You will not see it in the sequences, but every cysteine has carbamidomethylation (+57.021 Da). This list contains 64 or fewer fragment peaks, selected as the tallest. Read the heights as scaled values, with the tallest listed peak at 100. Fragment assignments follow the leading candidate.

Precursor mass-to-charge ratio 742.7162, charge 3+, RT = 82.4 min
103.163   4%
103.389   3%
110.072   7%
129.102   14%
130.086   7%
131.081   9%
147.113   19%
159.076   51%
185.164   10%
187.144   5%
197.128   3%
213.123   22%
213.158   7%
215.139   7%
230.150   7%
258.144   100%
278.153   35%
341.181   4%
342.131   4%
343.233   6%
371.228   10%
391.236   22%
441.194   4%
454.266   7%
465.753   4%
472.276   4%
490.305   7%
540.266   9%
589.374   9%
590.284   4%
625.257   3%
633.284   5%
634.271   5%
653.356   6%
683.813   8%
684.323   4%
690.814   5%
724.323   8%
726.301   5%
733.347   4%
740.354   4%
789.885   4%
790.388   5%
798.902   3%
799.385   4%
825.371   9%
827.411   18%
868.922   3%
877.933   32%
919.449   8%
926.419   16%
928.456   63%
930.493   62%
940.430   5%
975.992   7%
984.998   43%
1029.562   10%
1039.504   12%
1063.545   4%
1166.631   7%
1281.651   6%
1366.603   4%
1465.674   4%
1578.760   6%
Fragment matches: imm H 110.072 | y1-H2O 129.102 | y1-NH3 130.086 | a2 131.081 | y1 147.113 | b2 159.076 | internal-VL-CO 185.164 | internal-LT-CO 187.144 | internal-VP 197.128 | internal-VL 213.158 | internal-LT 215.139 | a3 230.150 | b3 258.144 | y2 278.153 | internal-PED 342.131 | a4 343.233 | b4 371.228 | y3 391.236 | internal-VPED 441.194 | b5-H2O 454.266 | y8(2+) 465.753 | b5 472.276 | y4 490.305 | internal-PEDVV 540.266 | y5 589.374 | b12-H2O(2+) 590.284 | y14-NH3(2+) 790.388 | y14(2+) 798.902 | y15(2+) 827.411 | b17(2+) 868.922 | y16(2+) 877.933 | y17-H2O(2+) 919.449 | y17(2+) 928.456 | y8 930.493 | y18-H2O(2+) 975.992 | y18(2+) 984.998 | y9 1029.562 | y10 1166.631 | y11 1281.651
Best match: TGVLTTGDSLDHVPEDVVIMK
How sure: 99%
Modified residues: none; Elemental formula: C96H160N24O34S; Theoretical neutral mass: 2225.1249 Da; Intensity explained: 80%; Backbone bonds with an ion: 15 of 20; Taxon: Marchantia polymorpha; Measured neutral mass: 2225.127 Da

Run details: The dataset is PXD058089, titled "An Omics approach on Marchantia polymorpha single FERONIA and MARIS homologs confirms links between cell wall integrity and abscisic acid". Sample from Marchantia polymorpha. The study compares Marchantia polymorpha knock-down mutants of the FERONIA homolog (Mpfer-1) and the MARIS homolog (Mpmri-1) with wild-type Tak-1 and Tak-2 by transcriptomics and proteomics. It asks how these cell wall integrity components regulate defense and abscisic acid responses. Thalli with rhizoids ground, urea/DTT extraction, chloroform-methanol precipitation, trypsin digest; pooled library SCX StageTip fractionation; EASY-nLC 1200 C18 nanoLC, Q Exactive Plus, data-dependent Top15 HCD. Conditions of this sample: run type: fraction series; material: thallus with rhizoids; pooled conditions: Tak-1, Tak-2, Mpfer-1, Mpmri-1; extract: strong cation exchange fractionation; fraction: SCX fraction 6. enzyme=trypsin. Instrument = Q Exactive Plus; fragmentation = HCD.